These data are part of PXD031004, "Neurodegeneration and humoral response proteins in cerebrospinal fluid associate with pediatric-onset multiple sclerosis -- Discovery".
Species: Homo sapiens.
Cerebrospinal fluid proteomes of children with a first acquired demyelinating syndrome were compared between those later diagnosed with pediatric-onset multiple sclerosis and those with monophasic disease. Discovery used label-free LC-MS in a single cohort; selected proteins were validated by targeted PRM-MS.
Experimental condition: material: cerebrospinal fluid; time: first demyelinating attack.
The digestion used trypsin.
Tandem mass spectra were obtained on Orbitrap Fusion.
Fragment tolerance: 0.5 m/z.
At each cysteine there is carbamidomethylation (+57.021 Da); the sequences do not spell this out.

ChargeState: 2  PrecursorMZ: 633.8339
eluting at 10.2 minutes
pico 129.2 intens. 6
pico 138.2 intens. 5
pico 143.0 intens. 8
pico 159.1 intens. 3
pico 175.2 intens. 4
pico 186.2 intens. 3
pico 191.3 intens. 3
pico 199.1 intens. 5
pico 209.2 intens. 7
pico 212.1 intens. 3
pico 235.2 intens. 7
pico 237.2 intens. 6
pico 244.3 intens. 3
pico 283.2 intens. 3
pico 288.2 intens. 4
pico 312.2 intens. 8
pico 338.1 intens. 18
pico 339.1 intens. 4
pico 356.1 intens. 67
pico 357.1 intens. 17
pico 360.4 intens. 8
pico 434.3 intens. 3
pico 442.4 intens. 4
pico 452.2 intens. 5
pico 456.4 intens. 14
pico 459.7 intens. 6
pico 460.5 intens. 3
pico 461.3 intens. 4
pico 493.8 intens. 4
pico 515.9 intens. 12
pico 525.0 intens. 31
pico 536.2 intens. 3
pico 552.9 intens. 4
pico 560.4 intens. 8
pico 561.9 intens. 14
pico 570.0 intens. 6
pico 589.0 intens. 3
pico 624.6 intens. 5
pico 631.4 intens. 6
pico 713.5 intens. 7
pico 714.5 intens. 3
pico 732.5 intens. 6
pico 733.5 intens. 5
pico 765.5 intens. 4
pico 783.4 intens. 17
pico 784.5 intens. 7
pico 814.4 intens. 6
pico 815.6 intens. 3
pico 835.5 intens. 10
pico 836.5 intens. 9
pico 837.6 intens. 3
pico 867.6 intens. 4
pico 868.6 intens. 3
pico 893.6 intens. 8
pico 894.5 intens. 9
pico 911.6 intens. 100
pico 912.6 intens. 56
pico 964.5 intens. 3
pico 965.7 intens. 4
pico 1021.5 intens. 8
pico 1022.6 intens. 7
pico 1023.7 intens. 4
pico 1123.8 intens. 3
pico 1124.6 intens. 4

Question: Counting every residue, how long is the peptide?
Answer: The peptide is 11 residues long.

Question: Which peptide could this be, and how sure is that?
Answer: FAHPTPRPSEK
Conf.: very strong
Close rivals: none

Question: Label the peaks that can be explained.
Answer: 129.2 = y1-H2O, 191.3 = a2, 338.1 = b3-H2O, 356.1 = b3, 357.1 = b3 13C, 442.4 = y4-H2O, 456.4 = y8++, 515.9 = y9-H2O++, 525.0 = y9++, 536.2 = b5-H2O, 560.4 = y10++, 713.5 = y6, 714.5 = y6 13C, 814.4 = y7, 815.6 = y7 13C, 893.6 = y8-H2O, 894.5 = y8-NH3, 911.6 = y8, 912.6 = y8 13C

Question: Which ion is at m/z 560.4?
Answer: mz=560.4; ion=y10++; description=the last 10 residues (AHPTPRPSEK), charge 2+